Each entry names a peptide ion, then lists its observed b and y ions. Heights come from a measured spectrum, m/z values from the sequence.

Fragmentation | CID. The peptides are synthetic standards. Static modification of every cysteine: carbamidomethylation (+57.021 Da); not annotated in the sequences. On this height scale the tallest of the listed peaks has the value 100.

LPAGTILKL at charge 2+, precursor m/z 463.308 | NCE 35
132.102, 1 y1
211.144, 6 b2
260.197, 6 y2
282.181, 2 b3
294.210, 1 y5^2+
322.721, 1 y6^2+
339.203, 1 b4
358.239, 1 y7^2+
373.281, 3 y3
397.760, 8 b8^2+
406.766, 100 y8^2+
440.250, 5 b5
486.365, 1 y4
553.334, 6 b6
587.413, 1 y5
644.434, 7 y6
666.419, 12 b7
715.471, 22 y7
794.513, 7 b8
812.524, 11 y8

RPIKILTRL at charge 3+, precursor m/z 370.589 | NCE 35
132.102, 1 y1
195.129, 2 y3^2+
248.174, 1 b4^2+
251.671, 7 y4^2+
254.161, 20 b2
288.203, 2 y2
304.716, 70 b5^2+
308.213, 33 y5^2+
361.258, 14 b6^2+
367.245, 1 b3
372.261, 1 y6^2+
389.251, 65 y3
411.782, 1 b7^2+
428.803, 2 y7^2+
477.329, 8 y8^2+
489.832, 2 b8^2+
495.340, 80 b4
502.335, 100 y4
608.424, 6 b5
615.419, 23 y5
721.508, 1 b6
743.514, 1 y6
822.556, 1 b7
856.598, 1 y7

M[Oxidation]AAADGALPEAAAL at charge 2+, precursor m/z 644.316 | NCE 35
203.139, 5 y2
219.080, 1 b2
274.176, 2 y3
290.117, 2 b3
345.213, 2 y4
361.154, 3 b4
474.256, 2 y5
476.181, 4 b5
571.309, 98 y6
604.240, 18 b7
684.393, 31 y7
717.324, 100 b8
755.430, 2 y8
812.451, 3 y9
814.376, 2 b9
927.478, 3 y10
943.419, 5 b10
998.515, 3 y11
1014.456, 8 b11
1069.552, 1 y12
1085.493, 27 b12
1140.589, 1 y13
1156.530, 10 b13

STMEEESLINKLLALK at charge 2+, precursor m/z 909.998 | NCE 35
260.197, 4 y2
320.127, 2 b3
331.234, 24 y3
444.318, 25 y4
449.170, 9 b4
513.358, 2 y9^2+
556.874, 6 y10^2+
557.402, 31 y5
578.213, 11 b5
621.395, 10 y11^2+
631.800, 13 b11^2+
685.497, 45 y6
685.916, 45 y12^2+
688.342, 10 b12^2+
707.255, 16 b6
744.884, 12 b13^2+
750.438, 22 y13^2+
780.403, 22 b14^2+
794.287, 8 b7
799.540, 93 y7
815.958, 81 y14^2+
836.945, 14 b15^2+
866.482, 31 y15^2+
912.624, 7 y8
1020.455, 24 b9
1025.708, 46 y9
1112.740, 100 y10
1134.498, 9 b10
1241.783, 64 y11
1262.593, 15 b11
1370.825, 28 y12
1375.677, 40 b12
1488.761, 48 b13
1499.868, 15 y13
1559.799, 41 b14
1630.908, 4 y14
1672.883, 28 b15

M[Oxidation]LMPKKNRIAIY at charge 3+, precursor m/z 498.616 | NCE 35
182.081, 36 y1
261.127, 9 b2
295.165, 5 y2
309.161, 1 b5^2+
318.197, 3 y5^2+
366.202, 1 y3
373.209, 2 b6^2+
375.219, 2 y6^2+
392.167, 13 b3
430.230, 3 b7^2+
439.266, 10 y7^2+
479.286, 3 y4
489.220, 40 b4
503.314, 2 y8^2+
508.281, 3 b8^2+
551.840, 47 y9^2+
564.823, 5 b9^2+
600.341, 16 b10^2+
617.315, 47 b5
617.360, 47 y10^2+
635.388, 1 y5
656.883, 100 b11^2+
673.902, 12 y11^2+
745.410, 1 b6
749.430, 3 y6
859.453, 1 b7
877.525, 1 y7
1199.675, 1 b10

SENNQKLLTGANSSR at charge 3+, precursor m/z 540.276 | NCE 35
175.095, 2 y3^2+
175.119, 2 y1
217.082, 11 b2
232.117, 1 y4^2+
262.151, 3 y2
267.635, 1 y5^2+
296.146, 3 y6^2+
331.125, 2 b3
346.670, 30 y7^2+
349.183, 8 y3
351.164, 1 b6^2+
403.212, 6 y8^2+
407.706, 10 b7^2+
445.168, 6 b4
459.754, 3 y9^2+
463.226, 30 y4
464.248, 27 b8^2+
514.772, 26 b9^2+
523.801, 9 y10^2+
534.263, 100 y5
543.283, 1 b10^2+
573.226, 13 b5
578.801, 20 b11^2+
587.831, 3 y11^2+
591.284, 57 y6
635.823, 14 b12^2+
644.852, 8 y12^2+
679.339, 5 b13^2+
692.332, 84 y7
701.321, 5 b6
701.873, 46 y13^2+
766.395, 1 y14^2+
805.416, 8 y8
814.405, 14 b7
918.500, 2 y9
927.489, 15 b8
1028.537, 3 b9
1046.595, 1 y10
1085.559, 1 b10
1156.596, 1 b11
1270.639, 1 b12

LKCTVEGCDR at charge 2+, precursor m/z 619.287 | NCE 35
175.119, 2 y1
242.186, 18 b2
290.146, 2 y2
318.624, 1 y5^2+
366.191, 1 b6^2+
368.158, 1 y6^2+
402.217, 16 b3
450.177, 3 y3
474.717, 1 b8^2+
498.697, 6 y8^2+
503.265, 5 b4
507.198, 29 y4
562.745, 21 y9^2+
602.333, 29 b5
636.241, 31 y5
731.376, 13 b6
735.309, 17 y6
836.357, 38 y7
948.428, 1 b8
996.387, 100 y8
1063.455, 8 b9
1124.482, 1 y9

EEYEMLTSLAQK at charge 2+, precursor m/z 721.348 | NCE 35
259.092, 3 b2
275.171, 5 y2
346.208, 19 y3
380.732, 1 y7^2+
422.156, 2 b3
446.252, 1 y8^2+
459.293, 22 y4
510.773, 1 y9^2+
546.325, 61 y5
551.198, 4 b4
592.305, 11 y10^2+
647.372, 100 y6
656.826, 1 y11^2+
682.239, 10 b5
760.456, 53 y7
795.323, 21 b6
891.497, 37 y8
896.371, 16 b7
983.403, 6 b8
1020.539, 14 y9
1096.487, 6 b9
1167.524, 6 b10
1183.603, 16 y10
1295.582, 5 b11

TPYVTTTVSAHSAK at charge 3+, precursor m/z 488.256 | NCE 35
147.113, 2 y1
153.095, 1 y3^2+
199.108, 16 b2
218.150, 1 y2
221.624, 3 y4^2+
257.143, 2 y5^2+
300.659, 21 y6^2+
305.182, 7 y3
350.193, 8 y7^2+
362.171, 7 b3
400.717, 19 y8^2+
442.241, 18 y4
451.241, 6 y9^2+
461.239, 15 b4
501.764, 25 y10^2+
513.278, 12 y5
551.299, 26 y11^2+
562.287, 2 b5
579.793, 5 b11^2+
600.310, 65 y6
623.309, 8 b12^2+
632.830, 100 y12^2+
658.828, 7 b13^2+
663.335, 2 b6
681.357, 29 y13^2+
699.378, 13 y7
764.383, 14 b7
800.426, 8 y8
863.451, 3 b8
901.474, 2 y9
950.483, 1 b9
1002.521, 1 y10
1021.520, 1 b10
1101.590, 1 y11

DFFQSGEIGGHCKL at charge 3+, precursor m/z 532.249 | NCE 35
260.197, 1 y2
263.103, 17 b2
279.147, 1 y4^2+
307.658, 1 y5^2+
336.168, 1 y6^2+
392.710, 5 y7^2+
410.171, 6 b3
420.228, 2 y3
457.232, 2 y8^2+
485.742, 8 y9^2+
538.230, 1 b4
557.286, 1 y4
588.259, 1 b11^2+
593.288, 26 y11^2+
614.308, 1 y5
625.262, 2 b5
666.822, 100 y12^2+
671.329, 3 y6
682.283, 1 b6
732.322, 3 b13^2+
740.356, 1 y13^2+
784.413, 1 y7
811.326, 1 b7
913.456, 1 y8
924.410, 1 b8
970.477, 1 y9
981.431, 1 b9
1038.453, 1 b10
1057.510, 1 y10